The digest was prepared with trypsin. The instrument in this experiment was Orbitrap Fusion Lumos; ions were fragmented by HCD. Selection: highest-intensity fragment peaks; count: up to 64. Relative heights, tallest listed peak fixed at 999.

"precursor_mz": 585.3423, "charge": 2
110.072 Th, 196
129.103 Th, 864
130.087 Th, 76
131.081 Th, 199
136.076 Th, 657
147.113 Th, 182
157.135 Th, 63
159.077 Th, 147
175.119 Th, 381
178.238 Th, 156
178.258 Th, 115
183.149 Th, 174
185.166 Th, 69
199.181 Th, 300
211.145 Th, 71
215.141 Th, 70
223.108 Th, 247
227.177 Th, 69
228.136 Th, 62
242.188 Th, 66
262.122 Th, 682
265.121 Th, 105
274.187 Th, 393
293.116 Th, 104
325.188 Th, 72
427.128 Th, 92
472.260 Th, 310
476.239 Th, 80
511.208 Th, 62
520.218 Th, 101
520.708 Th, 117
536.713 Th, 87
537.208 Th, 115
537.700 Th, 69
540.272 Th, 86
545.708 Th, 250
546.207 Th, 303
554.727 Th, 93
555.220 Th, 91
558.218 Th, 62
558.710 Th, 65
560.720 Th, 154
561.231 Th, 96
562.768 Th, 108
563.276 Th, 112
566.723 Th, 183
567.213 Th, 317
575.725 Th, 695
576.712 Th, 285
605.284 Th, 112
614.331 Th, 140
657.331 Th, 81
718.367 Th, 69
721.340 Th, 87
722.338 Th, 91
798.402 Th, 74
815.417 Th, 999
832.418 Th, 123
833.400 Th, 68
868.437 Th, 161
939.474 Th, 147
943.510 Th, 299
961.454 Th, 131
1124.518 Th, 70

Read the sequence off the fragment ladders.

A precursor at m/z 585.3423 with charge 2+ means a neutral mass of 1168.670 Da.

y-ion series, C-terminus onward, starting at 19.018 (water plus a proton):
y1 147.113: +128.095 = K
y 476.239: +329.126 = an unresolved gap
y 605.284: +129.045 = E
y 718.367: +113.083 = L/I
y 815.417: +97.050 = P
y 943.510: +128.093 = K
Whole peptide (MH+) minus the last y ion: 226.17 = a mass that would fit L/I + L/I

Together the steps give <gap 226.17>KPLE<gap 329.126>K, with each open stretch written as its mass. Any L could be I.

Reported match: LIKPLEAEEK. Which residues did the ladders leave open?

226.17 = LI (calculated 226.168)
329.126 = AEE (calculated 329.122)
The peptide's calculated mass is 1168.670 Da.

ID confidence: near certain
Explained peaks:
  129.103 y1-H2O
  130.087 y1-NH3
  147.113 y1
  199.181 a2
  227.177 b2
  472.260 y8^2+
  476.239 y4
  540.272 PLEAE internal
  605.284 y5
  718.367 y6
  798.402 y7-NH3
  815.417 y7
  943.510 y8